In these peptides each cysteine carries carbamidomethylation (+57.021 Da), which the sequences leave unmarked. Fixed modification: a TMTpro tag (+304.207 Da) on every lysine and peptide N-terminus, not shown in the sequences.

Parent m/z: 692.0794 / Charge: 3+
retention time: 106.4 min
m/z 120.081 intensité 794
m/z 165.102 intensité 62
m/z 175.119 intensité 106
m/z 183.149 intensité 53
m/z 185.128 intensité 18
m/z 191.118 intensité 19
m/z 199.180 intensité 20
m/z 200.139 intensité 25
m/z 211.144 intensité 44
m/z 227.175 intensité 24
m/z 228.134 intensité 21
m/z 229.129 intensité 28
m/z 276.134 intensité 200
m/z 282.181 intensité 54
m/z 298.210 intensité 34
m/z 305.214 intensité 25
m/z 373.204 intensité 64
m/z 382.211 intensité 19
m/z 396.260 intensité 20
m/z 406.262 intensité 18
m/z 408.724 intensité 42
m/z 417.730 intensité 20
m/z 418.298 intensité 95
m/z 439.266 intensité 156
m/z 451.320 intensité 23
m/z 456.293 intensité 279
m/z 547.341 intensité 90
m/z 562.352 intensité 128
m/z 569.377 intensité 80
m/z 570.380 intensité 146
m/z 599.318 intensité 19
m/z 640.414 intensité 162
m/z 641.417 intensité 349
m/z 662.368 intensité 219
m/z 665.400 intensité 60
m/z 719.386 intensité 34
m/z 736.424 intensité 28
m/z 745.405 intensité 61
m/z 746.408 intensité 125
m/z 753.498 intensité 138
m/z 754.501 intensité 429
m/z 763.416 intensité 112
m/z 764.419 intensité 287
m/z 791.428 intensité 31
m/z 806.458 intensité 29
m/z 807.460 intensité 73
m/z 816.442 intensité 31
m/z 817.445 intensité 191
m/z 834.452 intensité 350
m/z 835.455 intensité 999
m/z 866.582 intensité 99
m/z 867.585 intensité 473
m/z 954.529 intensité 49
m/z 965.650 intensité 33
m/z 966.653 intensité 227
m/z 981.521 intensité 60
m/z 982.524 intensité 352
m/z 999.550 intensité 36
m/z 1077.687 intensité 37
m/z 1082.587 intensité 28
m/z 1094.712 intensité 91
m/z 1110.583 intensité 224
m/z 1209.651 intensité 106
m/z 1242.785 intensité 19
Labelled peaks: 175.12 (y1+), 456.29 (y4+), 569.38 (y5+), 640.41 (y6+), 753.50 (y7+), 866.58 (y8+), 965.65 (y9+), 418.30 (b1+), 547.34 (b2+), 662.37 (b3+), 763.42 (b4+), 834.45 (b5+), 981.52 (b6+), 229.13 (y2-NH3+), 439.27 (y4-NH3+), 745.41 (b4-H2O+), 816.44 (b5-H2O+), 806.46 (a5+), 282.18 (int. ALP), 298.21 (int. LLA), 120.08 (imm(F)), 305.21 (cleaved tag)
Candidates:
1. LEDTAFQVLLALPLAR, near certain
Modifications: only the fixed ones | Formula: C90[13C]7H161N21[15N]2O26 | Stretches of unproven order: P13-A15

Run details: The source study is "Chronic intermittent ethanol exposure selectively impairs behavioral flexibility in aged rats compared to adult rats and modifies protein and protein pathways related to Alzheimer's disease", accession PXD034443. The sample analysed here came from Rattus norvegicus. The sample: material: hippocampus; time: young adult (8 weeks old at start); tmt mix: ethanol gavage and water gavage rats; fraction: 19. Digested with trypsin. Tandem mass spectra were obtained on Q Exactive HF.